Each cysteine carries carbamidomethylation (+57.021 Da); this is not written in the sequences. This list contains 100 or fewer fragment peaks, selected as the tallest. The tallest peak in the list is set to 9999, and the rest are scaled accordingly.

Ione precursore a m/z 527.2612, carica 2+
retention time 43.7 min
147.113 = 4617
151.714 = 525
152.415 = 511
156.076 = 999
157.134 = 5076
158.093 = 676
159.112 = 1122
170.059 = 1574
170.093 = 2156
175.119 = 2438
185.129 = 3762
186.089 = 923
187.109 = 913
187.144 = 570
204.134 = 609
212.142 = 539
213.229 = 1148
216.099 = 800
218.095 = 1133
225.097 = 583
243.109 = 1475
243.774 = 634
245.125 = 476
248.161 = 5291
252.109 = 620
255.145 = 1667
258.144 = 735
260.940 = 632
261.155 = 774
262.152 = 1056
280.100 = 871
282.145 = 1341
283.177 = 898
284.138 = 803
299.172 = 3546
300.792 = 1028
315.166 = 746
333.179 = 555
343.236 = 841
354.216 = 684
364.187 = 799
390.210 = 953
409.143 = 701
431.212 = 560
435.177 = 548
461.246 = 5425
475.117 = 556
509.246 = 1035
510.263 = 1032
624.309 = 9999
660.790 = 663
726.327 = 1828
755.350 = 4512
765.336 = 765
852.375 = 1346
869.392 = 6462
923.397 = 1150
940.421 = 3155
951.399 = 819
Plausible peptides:
1. LANMYAQSR	0.99
Elemental formula: C44H72N14O14S; Theoretical neutral mass: 1052.5073 Da; Backbone bonds with an ion: 8 of 8; Order not shown by the fragments: none
Peak annotations: a2 157.134, y1-NH3 158.093, y1 175.119, b2 185.129, AN internal 186.089, QS internal 216.099, y2-NH3 245.125, y2 262.152, b3-NH3 282.145, b3 299.172, y3 390.210, y4 461.246, y5 624.309, y6 755.350, y7-NH3 852.375, y7 869.392, y8-NH3 923.397, y8 940.421

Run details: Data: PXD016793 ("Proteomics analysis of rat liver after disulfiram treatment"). Sample: Rattus norvegicus. Recorded for this sample: strain: Sprague-Dawley; material: liver; treatment: disulfiram; dose: 100 mg/kg body weight; medium: standard diet; time: 12 weeks. Cleavage enzyme: trypsin. Peptides were fragmented with HCD and the spectra were recorded on Q Exactive.